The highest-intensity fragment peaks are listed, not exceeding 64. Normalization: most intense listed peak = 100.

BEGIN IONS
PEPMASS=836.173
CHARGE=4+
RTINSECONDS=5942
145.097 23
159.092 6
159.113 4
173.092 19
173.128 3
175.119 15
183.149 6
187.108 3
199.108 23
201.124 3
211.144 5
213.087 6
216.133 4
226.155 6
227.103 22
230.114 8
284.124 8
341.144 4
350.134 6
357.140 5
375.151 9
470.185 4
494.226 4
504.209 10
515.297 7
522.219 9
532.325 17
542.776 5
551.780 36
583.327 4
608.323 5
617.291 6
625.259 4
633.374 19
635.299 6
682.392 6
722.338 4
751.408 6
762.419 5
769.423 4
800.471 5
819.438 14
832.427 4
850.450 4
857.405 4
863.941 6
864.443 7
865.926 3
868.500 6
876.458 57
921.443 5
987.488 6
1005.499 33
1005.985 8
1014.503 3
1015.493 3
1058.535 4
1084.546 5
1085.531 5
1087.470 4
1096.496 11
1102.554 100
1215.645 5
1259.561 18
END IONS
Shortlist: {"TASDFISKMDYPKQTQVSVLPEGGETPLFR": 0.99}
Formula: C149H233N37O48S | Calculated monoisotopic mass: 3340.6649 Da | Protein's organism: Equus caballus
Peak identities: 145.097 -> a2 | 159.113 -> int VS-CO | 173.092 -> b2 | 173.128 -> int IS-CO | 175.119 -> y1 | 183.149 -> int LP-CO | 187.108 -> int VS | 199.108 -> int TP | 201.124 -> int IS | 211.144 -> int LP | 216.133 -> int SK | 226.155 -> int PK | 227.103 -> int PE | 230.114 -> int QT | 284.124 -> int PEG | 341.144 -> int PEGG | 350.134 -> int SDF | 357.140 -> b4-H2O | 375.151 -> b4 | 494.226 -> a5 | 504.209 -> b5-H2O | 515.297 -> y4-NH3 | 522.219 -> b5 | 532.325 -> y4 | 542.776 -> y10-H2O++ | 551.780 -> y10++ | 608.323 -> y11++ | 617.291 -> b6-H2O | 633.374 -> y5 | 635.299 -> b6 | 682.392 -> int PKQTQV | 722.338 -> b7 | 762.419 -> y6 | 819.438 -> y7 | 832.427 -> b8-H2O | 857.405 -> b15++ | 876.458 -> y8 | 921.443 -> b16++ | 987.488 -> y9-H2O | 1005.499 -> y9 | 1005.985 -> b18-NH3++ | 1014.503 -> b18++ | 1084.546 -> y10-H2O | 1085.531 -> y10-NH3 | 1096.496 -> b10 | 1102.554 -> y10 | 1215.645 -> y11 | 1259.561 -> b11

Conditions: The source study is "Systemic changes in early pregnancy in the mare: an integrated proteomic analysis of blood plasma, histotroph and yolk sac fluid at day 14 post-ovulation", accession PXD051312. Origin (species): Equus caballus. Proteins were proteolysed with trypsin. Fragment ions were generated by HCD.